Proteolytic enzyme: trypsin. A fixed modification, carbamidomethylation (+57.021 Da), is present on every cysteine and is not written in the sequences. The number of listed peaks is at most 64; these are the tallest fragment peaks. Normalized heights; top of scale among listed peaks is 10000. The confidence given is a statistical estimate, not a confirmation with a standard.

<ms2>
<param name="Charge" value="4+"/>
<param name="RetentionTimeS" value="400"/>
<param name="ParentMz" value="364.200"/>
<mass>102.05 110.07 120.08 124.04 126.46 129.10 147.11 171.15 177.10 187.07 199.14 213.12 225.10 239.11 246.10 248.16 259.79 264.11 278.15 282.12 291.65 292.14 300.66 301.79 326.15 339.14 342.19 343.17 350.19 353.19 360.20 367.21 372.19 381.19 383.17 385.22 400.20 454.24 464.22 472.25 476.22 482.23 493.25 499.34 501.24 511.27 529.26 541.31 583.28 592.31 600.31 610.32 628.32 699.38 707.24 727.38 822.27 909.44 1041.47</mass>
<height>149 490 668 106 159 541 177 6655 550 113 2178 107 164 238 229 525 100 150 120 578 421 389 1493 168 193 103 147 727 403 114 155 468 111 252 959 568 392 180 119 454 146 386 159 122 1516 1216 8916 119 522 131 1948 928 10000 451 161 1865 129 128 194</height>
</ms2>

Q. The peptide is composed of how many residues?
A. The peptide is 14 residues long.

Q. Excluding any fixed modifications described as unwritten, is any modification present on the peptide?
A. No, there is none to report.

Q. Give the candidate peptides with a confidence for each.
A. GERGEVVVVGSHTK (confidence 0.99)

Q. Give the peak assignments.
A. {"147.11": "y1 +K", "248.16": "y2 +T", "385.22": "y3 +H", "472.25": "y4 +S", "187.07": "b2 +GE", "343.17": "b3 +R", "400.20": "b4 +G", "129.10": "y1-H2O", "367.21": "y3-H2O", "454.24": "y4-H2O", "511.27": "y5-H2O", "326.15": "b3-NH3", "383.17": "b4-NH3", "102.05": "Imm-E", "110.07": "Imm-H"}

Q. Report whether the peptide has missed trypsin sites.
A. 1 missed, following R3.

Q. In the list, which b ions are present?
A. b2, b3 and b4.

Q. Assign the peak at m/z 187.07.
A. m/z: 187.07 | Ion: b2 | Description: the first 2 residues (GE), charge 1+

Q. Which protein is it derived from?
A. Thioesterase domain-containing protein (SMACR_03916, A0A8S8ZW03), residues 230 to 243.